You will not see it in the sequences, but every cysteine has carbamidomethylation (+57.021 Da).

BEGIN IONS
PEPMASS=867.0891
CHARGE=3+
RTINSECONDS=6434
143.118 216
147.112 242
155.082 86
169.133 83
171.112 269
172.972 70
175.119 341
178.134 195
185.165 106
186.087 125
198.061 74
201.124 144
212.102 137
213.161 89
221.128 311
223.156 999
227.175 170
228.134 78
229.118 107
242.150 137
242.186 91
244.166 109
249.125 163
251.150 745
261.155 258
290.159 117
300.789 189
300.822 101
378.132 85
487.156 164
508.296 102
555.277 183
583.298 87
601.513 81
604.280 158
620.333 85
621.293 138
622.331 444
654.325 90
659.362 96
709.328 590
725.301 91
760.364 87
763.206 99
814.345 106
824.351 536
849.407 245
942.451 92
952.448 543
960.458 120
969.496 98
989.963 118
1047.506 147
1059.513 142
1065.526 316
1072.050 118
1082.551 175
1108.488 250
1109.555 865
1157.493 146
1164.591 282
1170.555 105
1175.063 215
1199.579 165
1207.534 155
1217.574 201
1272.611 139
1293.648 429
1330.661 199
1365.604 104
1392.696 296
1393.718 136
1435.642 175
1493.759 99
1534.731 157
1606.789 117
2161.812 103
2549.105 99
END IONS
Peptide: HIGSINPNCDVVEVIKDGYENAR
How sure: 99%
Modified residues: only the fixed ones | Formula: C110H175N33O38S | Monoisotopic mass: 2598.2496 Da | Intensity explained: 56% | Bonds covered: 13 of 22 | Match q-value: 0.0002 | Source protein: [Pyruvate dehydrogenase (acetyl-transferring)] kinase isozyme 1, mitochondrial (Pdk1, Q63065) | Organism: Rattus norvegicus | Precursor neutral mass: 2598.245 Da
Annotated peaks: y1+ 175.119; y6+ 709.328; y7+ 824.351; y8+ 952.448; y9+ 1065.526; y10+ 1164.591; y11+ 1293.648; y12+ 1392.696; y14+ 1606.789; y21++ 1175.063; b2+ 251.150; b5+ 508.296; b6+ 622.331; b10+ 1108.488; b11+ 1207.534; b11++ 604.280; b13+ 1435.642; b14+ 1534.731; y9-H2O+ 1047.506; b3-H2O+ 290.159; a2+ 223.156; IG-CO internal 143.118; IG internal 171.112; VI-CO internal 185.165; NA internal 186.087; SI internal 201.124; NP internal 212.102; VI internal 213.161; IN internal 228.134; VE internal 229.118; IK internal 242.186; PNCD internal 487.156

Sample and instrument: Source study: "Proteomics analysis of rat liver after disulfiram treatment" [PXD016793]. Source organism: Rattus norvegicus. Sample details: strain: Sprague-Dawley; material: liver; treatment: none (standard diet alone); dose: 0 mg/kg body weight; medium: standard diet; time: 12 weeks. Digestion enzyme: trypsin. Instrument: Q Exactive; fragmentation: HCD.